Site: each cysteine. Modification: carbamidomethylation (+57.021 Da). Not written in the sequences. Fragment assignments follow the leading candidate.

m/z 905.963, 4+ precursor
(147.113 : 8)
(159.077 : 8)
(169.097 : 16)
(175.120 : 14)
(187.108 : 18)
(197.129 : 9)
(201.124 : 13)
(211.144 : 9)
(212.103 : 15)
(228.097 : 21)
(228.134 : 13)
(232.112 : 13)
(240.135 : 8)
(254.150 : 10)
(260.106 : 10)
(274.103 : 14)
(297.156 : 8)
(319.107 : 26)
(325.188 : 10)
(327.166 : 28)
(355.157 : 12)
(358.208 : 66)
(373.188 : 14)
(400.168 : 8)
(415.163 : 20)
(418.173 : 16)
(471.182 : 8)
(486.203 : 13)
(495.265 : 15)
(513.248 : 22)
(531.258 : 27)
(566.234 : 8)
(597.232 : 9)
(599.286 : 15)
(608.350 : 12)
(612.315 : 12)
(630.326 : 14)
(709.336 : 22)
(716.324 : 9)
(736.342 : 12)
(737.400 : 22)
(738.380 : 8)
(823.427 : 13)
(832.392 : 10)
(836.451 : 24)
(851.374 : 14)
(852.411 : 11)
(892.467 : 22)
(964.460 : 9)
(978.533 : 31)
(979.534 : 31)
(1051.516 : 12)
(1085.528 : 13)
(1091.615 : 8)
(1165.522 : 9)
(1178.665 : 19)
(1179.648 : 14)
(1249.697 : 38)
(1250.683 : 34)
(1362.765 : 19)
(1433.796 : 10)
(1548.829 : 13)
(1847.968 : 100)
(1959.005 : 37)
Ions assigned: y1+ +K = 147.113; y4+ +PGG = 358.208; y5+ +H = 495.265; y6+ +L = 608.350; y7+ +E = 737.400; y8+ +V = 836.451; y10+ +AA = 978.533; y11+ +L = 1091.615; y12+ +S = 1178.665; y13+ +A = 1249.697; y14+ +I = 1362.765; y15+ +A = 1433.796; y16+ +D = 1548.829; y19+ +PAM = 1847.968; b2+ +SA = 159.077; b3+ +C = 319.107; b4+ +V = 418.173; b5+ +L = 531.258; b6+ +V = 630.326; b8+ +SD = 832.392; y2-NH3+ = 187.108; y20-NH3+ = 1959.005; b4-H2O+ = 400.168; b5-H2O+ = 513.248; b6-H2O+ = 612.315; int(PA) = 169.097; int(SL) = 201.124; int(PGG) = 212.103; int(VQ) = 228.134; int(CV-CO) = 232.112; int(CV) = 260.106; int(TGD) = 274.103; int(QPA) = 297.156; int(VQP) = 325.188; int(CVL) = 373.188; int(PAMD) = 415.163; int(PAMDA) = 486.203; int(PAMDAI) = 599.286; y10+ iso1 = 979.534
Peptide call: SACVLVSDILGSATGDVQPAMDAIASLAAVELHPGGK (prob. 99%)
PTMs: only the fixed ones | Explained intensity: 70% | Backbone bonds with an ion: 20 of 36 | Order not shown by the fragments: S1-A2, S7-D8, I9-Q18, P19-M21, P34-G36

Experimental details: The biological source of the sample is Cricetulus griseus. The study asks why mutant Chinese hamster ovary cells (CHO-MG) take up less polyamine and resist the polyamine synthesis inhibitor MGBG. Label-free membrane proteomics compared four biological replicates each of wild-type CHO and CHO-MG cells, alongside genome sequencing and knockdown or complementation of ATP13A3. The sample: strain: CHO cells; material: cells; extract: membrane fraction. Proteins were cut into peptides with trypsin. MS/MS acquired on Q Exactive HF. Charge deconvolution was applied to those fragments whose charge was readable.